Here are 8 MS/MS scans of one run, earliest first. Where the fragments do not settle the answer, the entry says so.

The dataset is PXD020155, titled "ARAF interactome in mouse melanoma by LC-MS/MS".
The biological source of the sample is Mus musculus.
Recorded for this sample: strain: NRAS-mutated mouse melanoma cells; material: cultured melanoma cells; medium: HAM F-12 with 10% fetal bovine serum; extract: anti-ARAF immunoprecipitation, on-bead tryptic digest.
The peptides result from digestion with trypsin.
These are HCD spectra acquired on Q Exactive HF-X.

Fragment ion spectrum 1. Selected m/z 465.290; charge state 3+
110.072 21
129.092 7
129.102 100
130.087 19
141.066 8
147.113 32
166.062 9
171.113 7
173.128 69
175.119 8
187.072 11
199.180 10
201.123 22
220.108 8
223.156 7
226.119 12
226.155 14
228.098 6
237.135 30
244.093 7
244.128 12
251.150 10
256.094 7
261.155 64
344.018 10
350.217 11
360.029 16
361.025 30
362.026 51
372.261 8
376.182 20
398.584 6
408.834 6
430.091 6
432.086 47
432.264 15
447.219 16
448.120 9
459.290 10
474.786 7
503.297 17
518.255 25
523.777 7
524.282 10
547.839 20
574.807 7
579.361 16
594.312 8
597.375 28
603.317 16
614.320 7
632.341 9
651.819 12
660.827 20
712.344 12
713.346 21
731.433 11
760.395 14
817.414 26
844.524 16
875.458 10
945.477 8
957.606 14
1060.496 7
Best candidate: TVVHLLSGKSPKK [99%]
Peak assignments:
147.113	y1
372.261	y3
459.290	y4
731.433	y7
844.524	y8
957.606	y9
547.839	y10++
597.375	y11++
398.584	y11+++
201.123	b2
129.102	y1-H2O
130.087	y1-NH3
503.297	b10-NH3++
173.128	a2
350.217	internal-VHL
110.072	immonium H

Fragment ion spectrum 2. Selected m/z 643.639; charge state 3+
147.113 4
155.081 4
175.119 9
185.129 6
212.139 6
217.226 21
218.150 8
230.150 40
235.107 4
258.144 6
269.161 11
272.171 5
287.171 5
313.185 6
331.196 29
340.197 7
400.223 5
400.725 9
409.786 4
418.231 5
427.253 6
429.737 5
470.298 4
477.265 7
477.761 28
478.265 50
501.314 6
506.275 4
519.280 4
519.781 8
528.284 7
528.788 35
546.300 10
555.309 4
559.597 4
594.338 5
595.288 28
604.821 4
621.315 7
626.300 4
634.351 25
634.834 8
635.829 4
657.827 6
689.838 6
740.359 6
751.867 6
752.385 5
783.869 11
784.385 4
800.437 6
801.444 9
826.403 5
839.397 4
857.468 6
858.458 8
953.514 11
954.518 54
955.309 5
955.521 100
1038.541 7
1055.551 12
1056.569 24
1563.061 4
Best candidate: FSQSTGDTDKVM[+15.9949]DTKPR [90%]
Peak assignments:
175.119	y1
272.171	y2
501.314	y4
689.838	y12++
740.359	y13++
783.869	y14++
235.107	b2
839.397	y15-NH3++

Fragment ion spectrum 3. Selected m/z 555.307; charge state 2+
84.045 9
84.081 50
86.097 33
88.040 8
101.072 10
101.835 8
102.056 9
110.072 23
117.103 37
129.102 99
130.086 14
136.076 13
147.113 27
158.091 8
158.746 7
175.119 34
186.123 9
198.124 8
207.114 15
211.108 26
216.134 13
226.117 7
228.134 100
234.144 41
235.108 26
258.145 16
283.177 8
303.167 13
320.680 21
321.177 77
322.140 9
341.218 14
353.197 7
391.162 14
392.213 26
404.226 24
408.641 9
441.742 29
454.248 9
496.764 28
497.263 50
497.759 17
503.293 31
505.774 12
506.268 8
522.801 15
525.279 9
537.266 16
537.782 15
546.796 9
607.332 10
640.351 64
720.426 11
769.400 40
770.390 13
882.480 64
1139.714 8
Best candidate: VQLEHVQTR [99%]
Peak assignments:
175.119	y1
404.226	y3
503.293	y4
640.351	y5
320.680	y5++
769.400	y6
882.480	y7
441.742	y7++
505.774	y8++
228.134	b2
341.218	b3
158.091	y1-NH3
496.764	y8-H2O++
497.263	y8-NH3++
211.108	b2-NH3
546.796	parent-NH3++
84.045	immonium E-H2O
86.097	immonium L/I
101.072	immonium Q
102.056	immonium E
110.072	immonium H

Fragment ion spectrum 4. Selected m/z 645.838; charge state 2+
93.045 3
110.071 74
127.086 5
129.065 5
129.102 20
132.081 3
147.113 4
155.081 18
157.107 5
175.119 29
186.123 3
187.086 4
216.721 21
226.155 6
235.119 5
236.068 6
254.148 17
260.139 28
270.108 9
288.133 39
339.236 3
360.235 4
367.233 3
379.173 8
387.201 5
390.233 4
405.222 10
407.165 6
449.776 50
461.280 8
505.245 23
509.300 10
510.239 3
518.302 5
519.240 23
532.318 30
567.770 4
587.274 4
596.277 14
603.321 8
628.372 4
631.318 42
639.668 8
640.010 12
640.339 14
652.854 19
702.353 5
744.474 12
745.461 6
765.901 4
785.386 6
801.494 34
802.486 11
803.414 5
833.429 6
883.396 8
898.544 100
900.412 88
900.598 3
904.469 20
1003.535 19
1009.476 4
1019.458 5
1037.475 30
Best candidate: TWVASNEIKDK [90%]
Peak assignments:
147.113	y1
390.233	y3
833.429	y7
904.469	y8
1003.535	y9
288.133	b2
387.201	b3
129.102	y1-H2O
260.139	a2
Likely also present: RTFPEPGDHPGVLATGKR [z=3] - y1 175.119, y3 360.235, b3 405.222, y4 461.280, y5 532.318, b5 631.318, y7 744.474, b7 785.386, y8 801.494, y9 898.544, b8 900.412, b9 1037.475

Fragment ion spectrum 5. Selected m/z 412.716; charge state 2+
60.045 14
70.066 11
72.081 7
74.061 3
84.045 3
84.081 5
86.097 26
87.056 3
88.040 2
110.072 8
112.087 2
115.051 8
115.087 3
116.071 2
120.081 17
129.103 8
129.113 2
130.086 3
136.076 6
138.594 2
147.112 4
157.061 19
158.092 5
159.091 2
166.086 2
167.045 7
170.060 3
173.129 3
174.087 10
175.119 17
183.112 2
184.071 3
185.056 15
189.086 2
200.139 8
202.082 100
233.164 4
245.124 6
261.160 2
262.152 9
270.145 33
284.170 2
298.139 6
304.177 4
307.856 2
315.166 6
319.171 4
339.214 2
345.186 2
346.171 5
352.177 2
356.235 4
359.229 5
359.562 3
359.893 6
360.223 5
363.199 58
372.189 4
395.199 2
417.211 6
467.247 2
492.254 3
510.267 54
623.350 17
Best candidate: SNIFTSR [80%]; else SNLFTSR [20%]
Peak assignments (best match):
175.119	y1
262.152	y2
363.199	y3
510.267	y4
623.350	y5
202.082	b2
315.166	b3
158.092	y1-NH3
245.124	y2-NH3
345.186	y3-H2O
346.171	y3-NH3
492.254	y4-H2O
184.071	b2-H2O
185.056	b2-NH3
298.139	b3-NH3
60.045	a1
174.087	a2
189.086	internal-TS
233.164	internal-IF-CO
261.160	internal-IF
74.061	immonium T
86.097	immonium L/I
87.056	immonium N
112.087	immonium R-NH3
120.081	immonium F
129.113	immonium R

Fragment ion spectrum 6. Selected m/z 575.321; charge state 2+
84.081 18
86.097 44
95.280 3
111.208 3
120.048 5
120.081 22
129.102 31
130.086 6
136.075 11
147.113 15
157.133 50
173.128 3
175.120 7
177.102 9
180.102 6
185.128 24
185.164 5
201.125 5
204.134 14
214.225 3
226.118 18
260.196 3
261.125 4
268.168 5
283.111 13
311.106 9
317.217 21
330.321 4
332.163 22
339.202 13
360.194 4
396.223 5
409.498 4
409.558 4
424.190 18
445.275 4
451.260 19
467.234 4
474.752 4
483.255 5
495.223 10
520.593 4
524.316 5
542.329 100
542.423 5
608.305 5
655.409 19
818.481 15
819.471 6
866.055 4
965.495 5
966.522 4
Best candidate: ALM[+15.9949]YIPQLGK [99%]
Peak assignments:
147.113	y1
204.134	y2
317.217	y3
445.275	y4
542.329	y5
655.409	y6
818.481	y7
965.495	y8
483.255	y8++
185.128	b2
332.163	b3
495.223	b4
608.305	b5
129.102	y1-H2O
130.086	y1-NH3
451.260	y8-CH4SO++
474.752	y8-NH3++
157.133	a2
467.234	a4
226.118	internal-PQ
261.125	internal-LM[+15.9949]
283.111	internal-M[+15.9949]Y-CO
311.106	internal-M[+15.9949]Y
339.202	internal-IPQ
396.223	internal-PQLG
424.190	internal-LM[+15.9949]Y
84.081	immonium K-NH3
86.097	immonium L/I
136.075	immonium Y

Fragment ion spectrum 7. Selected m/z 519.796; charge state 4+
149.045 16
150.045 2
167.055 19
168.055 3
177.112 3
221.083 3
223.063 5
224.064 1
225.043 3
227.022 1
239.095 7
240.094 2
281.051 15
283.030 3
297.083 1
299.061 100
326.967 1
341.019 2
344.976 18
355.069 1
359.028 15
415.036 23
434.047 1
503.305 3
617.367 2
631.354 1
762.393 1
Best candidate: KGLAFNMIEVDKLPLLM[+15.9949]K [60%]
Peak assignments:
617.367	y5
631.354	b6
762.393	b7
177.112	b4-NH3++

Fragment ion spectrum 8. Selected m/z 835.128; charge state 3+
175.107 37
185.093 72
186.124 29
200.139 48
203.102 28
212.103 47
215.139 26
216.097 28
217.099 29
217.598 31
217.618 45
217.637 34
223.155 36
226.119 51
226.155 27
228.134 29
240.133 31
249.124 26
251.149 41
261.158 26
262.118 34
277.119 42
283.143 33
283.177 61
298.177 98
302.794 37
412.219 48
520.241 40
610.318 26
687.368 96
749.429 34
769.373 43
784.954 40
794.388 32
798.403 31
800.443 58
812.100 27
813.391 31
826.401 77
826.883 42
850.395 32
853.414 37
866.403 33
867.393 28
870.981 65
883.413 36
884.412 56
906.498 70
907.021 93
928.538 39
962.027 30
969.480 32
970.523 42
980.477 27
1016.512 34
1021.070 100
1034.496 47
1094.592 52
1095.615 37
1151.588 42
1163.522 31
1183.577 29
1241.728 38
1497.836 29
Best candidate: TTLFTQAATAGQASLLKLPDNTLK [90%]
Peak assignments:
687.368	y6
800.443	y7
928.538	y8
1241.728	y11
1497.836	y14
749.429	y14++
784.954	y15++
870.981	y17++
906.498	y18++
970.523	y19++
1021.070	y20++
1094.592	y21++
203.102	b2
962.027	y19-NH3++
185.093	b2-H2O
298.177	b3-H2O
175.107	a2